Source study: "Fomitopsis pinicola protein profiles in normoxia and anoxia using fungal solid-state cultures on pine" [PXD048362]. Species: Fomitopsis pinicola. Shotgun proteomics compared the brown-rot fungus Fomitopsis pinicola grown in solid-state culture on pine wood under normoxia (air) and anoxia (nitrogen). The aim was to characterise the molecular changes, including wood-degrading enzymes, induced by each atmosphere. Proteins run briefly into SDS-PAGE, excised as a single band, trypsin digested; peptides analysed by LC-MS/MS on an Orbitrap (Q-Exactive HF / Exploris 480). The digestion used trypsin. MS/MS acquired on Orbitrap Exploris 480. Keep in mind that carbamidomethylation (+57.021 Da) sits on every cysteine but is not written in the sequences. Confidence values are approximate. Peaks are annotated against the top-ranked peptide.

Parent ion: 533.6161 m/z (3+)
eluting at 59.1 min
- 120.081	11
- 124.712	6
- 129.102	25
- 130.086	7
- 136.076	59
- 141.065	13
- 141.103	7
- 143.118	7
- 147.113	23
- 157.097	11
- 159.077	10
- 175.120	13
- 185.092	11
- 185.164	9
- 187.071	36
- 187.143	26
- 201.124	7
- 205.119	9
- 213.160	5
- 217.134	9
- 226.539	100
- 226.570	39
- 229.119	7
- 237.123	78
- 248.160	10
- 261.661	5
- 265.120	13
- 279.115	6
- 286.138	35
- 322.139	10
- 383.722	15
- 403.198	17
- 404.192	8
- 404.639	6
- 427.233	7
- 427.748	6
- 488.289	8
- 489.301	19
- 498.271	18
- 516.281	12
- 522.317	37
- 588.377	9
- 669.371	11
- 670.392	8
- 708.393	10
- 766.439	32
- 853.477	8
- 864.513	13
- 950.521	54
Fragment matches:
m/z 175.120: y_1 +R
m/z 522.317: y_4 +PHI
m/z 261.661: y_4^2
m/z 669.371: y_5 +F
m/z 766.439: y_6 +P
m/z 383.722: y_6^2
m/z 853.477: y_7 +S
m/z 427.233: y_7^2
m/z 950.521: y_8 +P
m/z 265.120: b_2 +TY
m/z 322.139: b_3 +G
m/z 237.123: a_2
m/z 286.138: int. GEV
m/z 120.081: Imm-F
m/z 136.076: Imm-Y
Call: TYGEVVPSPFPHIR - confident
Chemical formula: C75H111N19O20 | Error: +0.7 ppm | Matched intensity: 43% | Cleavages seen: 8 of 13 | Precursor neutral mass: 1597.826 Da | Order taken from the database: T1-Y2, E4-V6, P11-I13